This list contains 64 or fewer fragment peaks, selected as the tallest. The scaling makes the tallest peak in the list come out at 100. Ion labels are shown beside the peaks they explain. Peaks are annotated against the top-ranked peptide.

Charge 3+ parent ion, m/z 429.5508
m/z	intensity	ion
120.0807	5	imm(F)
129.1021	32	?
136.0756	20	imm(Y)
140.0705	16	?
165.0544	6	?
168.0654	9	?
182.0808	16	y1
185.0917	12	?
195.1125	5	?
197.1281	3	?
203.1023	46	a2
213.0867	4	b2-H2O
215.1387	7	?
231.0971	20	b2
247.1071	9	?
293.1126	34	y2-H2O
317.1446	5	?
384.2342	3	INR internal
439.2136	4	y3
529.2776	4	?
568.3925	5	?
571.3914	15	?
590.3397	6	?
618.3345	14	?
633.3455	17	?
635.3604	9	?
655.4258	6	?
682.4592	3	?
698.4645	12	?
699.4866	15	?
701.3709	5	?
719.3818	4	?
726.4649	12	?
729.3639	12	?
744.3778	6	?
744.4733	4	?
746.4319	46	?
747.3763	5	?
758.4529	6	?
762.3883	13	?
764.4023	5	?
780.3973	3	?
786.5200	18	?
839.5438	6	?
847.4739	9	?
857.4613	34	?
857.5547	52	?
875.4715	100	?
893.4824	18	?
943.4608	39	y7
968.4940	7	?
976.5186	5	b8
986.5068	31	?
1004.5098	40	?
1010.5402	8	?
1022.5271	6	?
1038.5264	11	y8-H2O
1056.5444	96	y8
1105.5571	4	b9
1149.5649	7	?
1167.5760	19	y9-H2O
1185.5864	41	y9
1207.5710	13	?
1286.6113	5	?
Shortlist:
#1 TEINRSFKEY | 0.99
Modifications: none
Chemical formula: C57H87N15O19
Error: +0.2 ppm
Share of listed intensity explained: 35%
Cleavages seen: 6 of 9
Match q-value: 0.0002
Protein: Rho family-interacting cell polarization regulator 2 (RIPOR2, Q9Y4F9)
Protein positions: 177-186

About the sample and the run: Source species: Homo sapiens. Digestion: none; peptides measured without protease treatment. Run on Orbitrap Fusion Lumos.